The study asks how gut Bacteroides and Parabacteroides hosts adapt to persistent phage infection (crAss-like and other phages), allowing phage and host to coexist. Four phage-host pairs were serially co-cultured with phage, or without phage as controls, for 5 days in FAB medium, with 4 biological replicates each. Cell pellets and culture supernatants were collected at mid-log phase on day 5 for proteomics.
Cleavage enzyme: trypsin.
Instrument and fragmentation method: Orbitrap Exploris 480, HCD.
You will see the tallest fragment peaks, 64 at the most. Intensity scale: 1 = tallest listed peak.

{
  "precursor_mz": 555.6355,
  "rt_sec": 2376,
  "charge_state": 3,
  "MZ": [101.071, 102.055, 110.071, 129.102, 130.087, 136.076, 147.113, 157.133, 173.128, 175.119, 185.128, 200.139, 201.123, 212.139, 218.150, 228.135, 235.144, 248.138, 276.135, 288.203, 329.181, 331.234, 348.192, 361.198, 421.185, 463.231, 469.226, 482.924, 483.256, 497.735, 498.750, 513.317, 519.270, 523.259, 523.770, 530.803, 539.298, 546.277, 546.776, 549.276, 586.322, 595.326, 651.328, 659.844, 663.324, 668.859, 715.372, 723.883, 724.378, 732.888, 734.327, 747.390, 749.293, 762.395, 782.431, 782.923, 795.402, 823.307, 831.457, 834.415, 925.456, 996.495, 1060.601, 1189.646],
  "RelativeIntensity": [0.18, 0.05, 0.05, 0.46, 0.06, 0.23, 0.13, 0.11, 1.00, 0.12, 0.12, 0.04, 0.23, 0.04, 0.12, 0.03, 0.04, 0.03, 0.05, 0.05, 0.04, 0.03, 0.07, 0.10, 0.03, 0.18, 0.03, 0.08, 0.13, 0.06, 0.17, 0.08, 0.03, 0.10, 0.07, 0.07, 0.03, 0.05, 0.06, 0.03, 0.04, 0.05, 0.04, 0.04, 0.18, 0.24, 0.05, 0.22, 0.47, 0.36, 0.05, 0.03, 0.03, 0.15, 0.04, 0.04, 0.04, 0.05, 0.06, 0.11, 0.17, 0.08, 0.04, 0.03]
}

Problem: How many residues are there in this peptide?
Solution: It contains 14 residues.

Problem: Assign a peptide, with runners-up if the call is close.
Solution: TVQFETKDEQKIAK
Conf.: very strong

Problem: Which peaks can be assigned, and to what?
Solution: 147.113 = y(1) +K; 218.150 = y(2) +A; 331.234 = y(3) +I; 831.457 = y(7); 1060.601 = y(9) +TK; 530.803 = y(9)^2+; 1189.646 = y(10) +E; 595.326 = y(10)^2+; 668.859 = y(11)^2+ +F; 732.888 = y(12)^2+ +Q; 201.123 = b(2) +TV; 329.181 = b(3) +Q; 724.378 = b(12)^2+; 129.102 = y(1)-H2O; 130.087 = y(1)-NH3; 200.139 = y(2)-H2O; 586.322 = y(10)-H2O^2+; 723.883 = y(12)-H2O^2+; 715.372 = b(12)-H2O^2+; 173.128 = a(2); 228.135 = internal-VQ; 248.138 = internal-QF-CO; 276.135 = internal-QF; 101.071 = Imm-Q; 102.055 = Imm-E
Probable co-eluting peptide: IAYVNKMDR, charge 2, m/z 555.29; its peaks: 175.119 = y(1); 185.128 = b(2); 348.192 = b(3); 421.185 = y(3); 663.324 = y(5); 762.395 = y(6); 925.456 = y(7); 996.495 = y(8)